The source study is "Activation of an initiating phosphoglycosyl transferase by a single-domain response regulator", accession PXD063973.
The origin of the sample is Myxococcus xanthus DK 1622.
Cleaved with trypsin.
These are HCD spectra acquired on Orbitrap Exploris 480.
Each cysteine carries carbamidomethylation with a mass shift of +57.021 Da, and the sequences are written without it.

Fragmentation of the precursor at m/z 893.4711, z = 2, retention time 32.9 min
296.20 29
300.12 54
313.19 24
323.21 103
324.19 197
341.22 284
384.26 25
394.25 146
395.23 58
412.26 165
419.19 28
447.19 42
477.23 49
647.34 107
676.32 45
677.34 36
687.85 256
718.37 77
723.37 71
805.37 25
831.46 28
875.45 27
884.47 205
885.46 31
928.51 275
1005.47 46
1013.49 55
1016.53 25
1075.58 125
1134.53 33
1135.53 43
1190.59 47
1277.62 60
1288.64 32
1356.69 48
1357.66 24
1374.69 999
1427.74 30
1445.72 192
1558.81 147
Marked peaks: 477.23 y4 | 647.34 y6 +GL | 718.37 y7 +A | 831.46 y8 +L | 928.51 y9 +P | 1075.58 y10 +F | 1374.69 y13 +PSD | 687.85 y13++ | 1445.72 y14 +A | 723.37 y14++ | 1558.81 y15 +L | 341.22 b3 +QVL | 412.26 b4 +A | 1356.69 y13-H2O | 1357.66 y13-NH3 | 323.21 b3-H2O | 324.19 b3-NH3 | 394.25 b4-H2O | 395.23 b4-NH3 | 384.26 a4 | 884.47 precursor-H2O++ | 300.12 int. PSD | 447.19 int. PSDF
Possible sequences:
1) QVLAPSDFPLAGLDQSK (prob. 99%)
Modifications: none | Molecular formula: C80H128N20O26 | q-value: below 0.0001 | Protein match: Non-ribosomal peptide synthase (MXAN_4598, Q1D3K7) | Protein positions: 1489-1505 | Residues the ladder does not order: Q1-V2, P5-D7, G12-L13, D14-K17